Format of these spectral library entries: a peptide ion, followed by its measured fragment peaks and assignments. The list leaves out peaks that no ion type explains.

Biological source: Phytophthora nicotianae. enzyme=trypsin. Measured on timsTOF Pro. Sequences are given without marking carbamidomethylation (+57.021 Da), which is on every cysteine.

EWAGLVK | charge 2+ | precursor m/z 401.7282
246.1830;0.073 y(2)|288.1390;0.035 a(2)|298.1190;0.125 b(2)-H2O|328.6880;0.010 y(6)-NH3^2|359.2620;0.030 y(3)|
369.1600;0.086 b(3)-H2O|416.2880;0.387 y(4)|426.1820;0.095 b(4)-H2O|428.2310;0.028 internal WAGL|444.1880;0.016 b(4)|
487.3260;1.000 y(5)|656.3800;0.045 y(6)-NH3|673.4040;0.134 y(6)
P(correct): 0.99